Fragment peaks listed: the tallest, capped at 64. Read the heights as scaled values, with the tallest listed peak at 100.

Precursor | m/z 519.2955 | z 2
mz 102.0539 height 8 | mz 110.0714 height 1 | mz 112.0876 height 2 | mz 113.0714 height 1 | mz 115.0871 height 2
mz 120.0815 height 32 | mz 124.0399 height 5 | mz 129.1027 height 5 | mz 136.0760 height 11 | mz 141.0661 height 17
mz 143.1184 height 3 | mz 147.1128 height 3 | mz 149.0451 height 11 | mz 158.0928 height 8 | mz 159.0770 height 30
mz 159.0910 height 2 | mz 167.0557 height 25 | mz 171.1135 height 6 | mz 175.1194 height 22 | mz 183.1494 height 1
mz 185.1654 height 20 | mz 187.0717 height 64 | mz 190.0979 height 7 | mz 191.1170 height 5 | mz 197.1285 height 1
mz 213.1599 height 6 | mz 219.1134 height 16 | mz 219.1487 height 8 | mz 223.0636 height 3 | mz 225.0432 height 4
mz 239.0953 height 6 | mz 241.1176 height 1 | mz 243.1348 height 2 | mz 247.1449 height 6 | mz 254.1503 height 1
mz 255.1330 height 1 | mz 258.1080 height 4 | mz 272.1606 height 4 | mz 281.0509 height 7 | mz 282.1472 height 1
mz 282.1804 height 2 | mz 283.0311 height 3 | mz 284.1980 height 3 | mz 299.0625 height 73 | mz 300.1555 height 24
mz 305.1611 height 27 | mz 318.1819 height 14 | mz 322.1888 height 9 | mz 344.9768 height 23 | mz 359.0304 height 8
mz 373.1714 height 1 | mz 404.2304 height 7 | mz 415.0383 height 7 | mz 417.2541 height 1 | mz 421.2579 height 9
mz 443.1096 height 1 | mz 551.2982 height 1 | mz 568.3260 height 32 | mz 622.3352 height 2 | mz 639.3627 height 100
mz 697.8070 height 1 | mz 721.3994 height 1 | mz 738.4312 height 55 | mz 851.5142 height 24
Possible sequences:
1. GELVAFVFR | near certain
Molecular formula: C50H76N12O12
Precursor error: +5.7 ppm
Intensity explained: 70%
Bond coverage: 7 of 8
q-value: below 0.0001
Protein match: IMP dehydrogenase (FUT82_03890, A0A0B7H1R5)
Stretches of unproven order: G1-E2
Fragment assignments: 175.1194 = y1 +R, 322.1888 = y2 +F, 421.2579 = y3 +V, 568.3260 = y4 +F, 639.3627 = y5 +A, 738.4312 = y6 +V, 851.5142 = y7 +L, 187.0717 = b2 +GE, 300.1555 = b3 +L, 158.0928 = y1-NH3, 305.1611 = y2-NH3, 404.2304 = y3-NH3, 551.2982 = y4-NH3, 622.3352 = y5-NH3, 721.3994 = y6-NH3, 282.1472 = b3-H2O, 159.0770 = a2, 272.1606 = a3, 143.1184 = VA-CO internal, 171.1135 = VA internal, 185.1654 = LV-CO internal, 191.1170 = AF-CO internal, 213.1599 = LV internal, 219.1134 = AF internal, 219.1487 = FV-CO internal, 243.1348 = EL internal, 247.1449 = FV internal, 284.1980 = LVA internal, 318.1819 = VAF internal, 102.0539 = immonium E, 112.0876 = immonium R-NH3, 120.0815 = immonium F

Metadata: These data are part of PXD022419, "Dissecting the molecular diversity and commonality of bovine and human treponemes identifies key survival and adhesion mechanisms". Sample details: material: cell pellet. The sample was digested using trypsin. Data were collected on Q Exactive.